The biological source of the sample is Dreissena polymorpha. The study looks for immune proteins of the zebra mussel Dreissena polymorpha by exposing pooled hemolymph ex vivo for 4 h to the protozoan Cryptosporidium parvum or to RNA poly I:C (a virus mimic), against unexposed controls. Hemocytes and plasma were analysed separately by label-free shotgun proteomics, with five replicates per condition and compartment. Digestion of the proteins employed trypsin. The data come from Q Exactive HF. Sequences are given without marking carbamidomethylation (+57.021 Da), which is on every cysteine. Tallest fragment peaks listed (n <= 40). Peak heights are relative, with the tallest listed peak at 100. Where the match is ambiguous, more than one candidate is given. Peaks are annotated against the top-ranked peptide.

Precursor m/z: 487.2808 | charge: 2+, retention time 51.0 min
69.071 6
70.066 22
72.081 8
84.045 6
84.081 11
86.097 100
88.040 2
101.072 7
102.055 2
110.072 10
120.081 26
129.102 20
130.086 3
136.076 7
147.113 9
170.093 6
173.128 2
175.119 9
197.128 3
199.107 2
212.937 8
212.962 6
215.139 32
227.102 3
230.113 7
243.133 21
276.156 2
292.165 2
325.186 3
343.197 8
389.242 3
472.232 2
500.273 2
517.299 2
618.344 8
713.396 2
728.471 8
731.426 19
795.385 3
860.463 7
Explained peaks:
147.113	y(1)
276.156	y(2)
389.242	y(3)
517.299	y(4)
618.344	y(5)
731.426	y(6)
860.463	y(7)
243.133	b(2)
129.102	y(1)-H2O
130.086	y(1)-NH3
500.273	y(4)-NH3
215.139	a(2)
230.113	TQ internal
325.186	LTQ-H2O internal
343.197	LTQ internal
84.045	E-H2O immonium
84.081	K-NH3 immonium
86.097	L/I immonium
101.072	Q immonium
102.055	E immonium
First choice: IELTQLEK (confidence 0.99)
Bond coverage: 7 of 7
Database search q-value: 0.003
Neutral mass: 972.547 Da
Order not fixed by the main ion series: none